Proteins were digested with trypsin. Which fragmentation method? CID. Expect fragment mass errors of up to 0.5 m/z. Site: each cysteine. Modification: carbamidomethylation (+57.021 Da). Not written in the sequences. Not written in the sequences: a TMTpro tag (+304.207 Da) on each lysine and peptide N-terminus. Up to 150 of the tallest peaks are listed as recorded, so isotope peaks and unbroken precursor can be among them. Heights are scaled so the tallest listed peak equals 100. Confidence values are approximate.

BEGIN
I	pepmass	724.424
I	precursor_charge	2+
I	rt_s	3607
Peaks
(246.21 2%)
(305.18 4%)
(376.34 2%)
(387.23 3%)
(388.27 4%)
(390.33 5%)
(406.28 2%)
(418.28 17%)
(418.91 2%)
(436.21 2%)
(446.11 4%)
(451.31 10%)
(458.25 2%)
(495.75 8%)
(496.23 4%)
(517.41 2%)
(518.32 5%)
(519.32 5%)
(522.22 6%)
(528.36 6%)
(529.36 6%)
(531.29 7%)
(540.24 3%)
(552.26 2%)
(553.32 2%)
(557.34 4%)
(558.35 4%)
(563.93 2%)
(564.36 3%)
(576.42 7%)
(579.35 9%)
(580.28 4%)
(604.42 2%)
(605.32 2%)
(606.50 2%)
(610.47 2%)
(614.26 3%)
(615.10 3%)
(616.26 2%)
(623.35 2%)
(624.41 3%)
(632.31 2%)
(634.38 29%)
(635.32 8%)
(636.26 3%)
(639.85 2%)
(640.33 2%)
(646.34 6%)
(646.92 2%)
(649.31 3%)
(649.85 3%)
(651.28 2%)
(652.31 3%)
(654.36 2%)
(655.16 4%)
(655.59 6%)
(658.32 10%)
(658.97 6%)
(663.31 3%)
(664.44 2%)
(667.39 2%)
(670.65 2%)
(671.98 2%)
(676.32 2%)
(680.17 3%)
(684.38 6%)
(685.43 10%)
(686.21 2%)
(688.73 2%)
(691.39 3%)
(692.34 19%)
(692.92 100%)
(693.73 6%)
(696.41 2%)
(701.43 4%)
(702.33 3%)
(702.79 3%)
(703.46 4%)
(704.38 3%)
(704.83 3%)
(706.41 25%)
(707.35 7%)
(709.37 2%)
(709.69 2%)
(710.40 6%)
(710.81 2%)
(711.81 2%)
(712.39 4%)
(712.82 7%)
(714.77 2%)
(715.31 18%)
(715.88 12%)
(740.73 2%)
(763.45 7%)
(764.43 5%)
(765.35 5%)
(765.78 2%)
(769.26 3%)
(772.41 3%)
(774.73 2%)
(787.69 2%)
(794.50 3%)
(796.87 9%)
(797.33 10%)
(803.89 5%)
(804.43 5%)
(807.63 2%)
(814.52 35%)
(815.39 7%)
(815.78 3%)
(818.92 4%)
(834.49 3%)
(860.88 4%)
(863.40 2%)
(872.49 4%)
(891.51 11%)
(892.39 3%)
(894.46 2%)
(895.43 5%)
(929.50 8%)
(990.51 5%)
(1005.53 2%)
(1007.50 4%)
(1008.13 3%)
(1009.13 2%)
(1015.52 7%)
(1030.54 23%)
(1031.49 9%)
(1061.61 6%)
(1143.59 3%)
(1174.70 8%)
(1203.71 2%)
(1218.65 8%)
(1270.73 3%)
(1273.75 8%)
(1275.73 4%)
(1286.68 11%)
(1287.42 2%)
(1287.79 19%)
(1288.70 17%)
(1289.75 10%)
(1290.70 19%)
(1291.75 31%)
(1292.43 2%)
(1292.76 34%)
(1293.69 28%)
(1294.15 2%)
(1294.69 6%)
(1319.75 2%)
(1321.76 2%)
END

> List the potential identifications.
LTDEQVALVR (0.99)

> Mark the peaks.
387.23 y3; 390.33 a1; 418.28 b1; 458.25 y4; 519.32 b2; 557.34 y5; 634.38 b3; 635.32 b3 M+1; 685.43 y6; 715.31 prec-H2O++; 763.45 b4; 814.52 y7; 815.39 y7 M+1; 891.51 b5; 892.39 b5 M+1; 929.50 y8; 990.51 b6; 1030.54 y9; 1031.49 y9 M+1; 1061.61 b7; 1174.70 b8; 1273.75 b9

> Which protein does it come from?
Ribosome biogenesis protein BOP1 (BOP1, Q14137), residues 196 to 205.

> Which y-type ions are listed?
y3, y4, y5, y6, y7, y8 and y9.

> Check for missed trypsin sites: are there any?
No missed sites.